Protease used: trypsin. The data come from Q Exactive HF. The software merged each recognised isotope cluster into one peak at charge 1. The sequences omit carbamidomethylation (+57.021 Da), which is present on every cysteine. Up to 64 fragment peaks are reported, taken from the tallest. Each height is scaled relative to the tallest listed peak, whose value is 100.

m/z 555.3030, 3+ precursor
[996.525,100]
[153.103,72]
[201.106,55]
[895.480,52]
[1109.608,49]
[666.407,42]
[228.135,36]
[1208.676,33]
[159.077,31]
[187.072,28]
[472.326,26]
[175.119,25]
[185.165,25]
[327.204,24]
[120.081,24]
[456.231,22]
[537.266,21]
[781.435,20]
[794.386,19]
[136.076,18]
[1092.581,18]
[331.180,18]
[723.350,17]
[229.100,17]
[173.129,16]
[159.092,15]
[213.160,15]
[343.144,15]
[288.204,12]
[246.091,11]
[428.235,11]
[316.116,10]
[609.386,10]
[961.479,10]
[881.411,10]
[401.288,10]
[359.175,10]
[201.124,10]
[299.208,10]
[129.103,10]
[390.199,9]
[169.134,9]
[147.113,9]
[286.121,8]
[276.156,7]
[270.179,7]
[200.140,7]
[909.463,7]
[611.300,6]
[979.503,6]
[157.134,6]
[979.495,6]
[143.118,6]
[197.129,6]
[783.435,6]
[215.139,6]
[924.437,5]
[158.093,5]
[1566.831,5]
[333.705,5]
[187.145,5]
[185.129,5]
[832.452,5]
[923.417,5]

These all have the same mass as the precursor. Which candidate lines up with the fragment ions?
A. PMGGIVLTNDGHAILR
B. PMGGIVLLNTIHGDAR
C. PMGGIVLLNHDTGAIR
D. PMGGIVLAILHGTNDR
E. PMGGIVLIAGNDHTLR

The answer is PMGGIVLTNDGHAILR, option A.

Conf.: near certain, 99%
Labelled peaks:
- 157.134: int AI-28
- 158.093: y(1)-17
- 175.119: y(1)
- 185.129: int AI
- 185.165: int IV-28
- 187.145: int LT-28
- 197.129: int LT-18
- 201.106: a(2)
- 213.160: int IV
- 215.139: int LT
- 228.135: int GGI
- 229.100: b(2)
- 246.091: int MGG
- 286.121: b(3)
- 288.204: y(2)
- 327.204: int GGIV
- 333.705: y(6)^2
- 343.144: b(4)
- 359.175: int MGGI
- 401.288: y(3)
- 428.235: a(5)
- 456.231: b(5)
- 472.326: y(4)
- 609.386: y(5)
- 666.407: y(6)
- 781.435: y(7)
- 832.452: parent^2
- 895.480: y(8)
- 979.495: y(9)-17
- 996.525: y(9)
- 1092.581: y(10)-17
- 1109.608: y(10)
- 1208.676: y(11)
- 1566.831: y(15)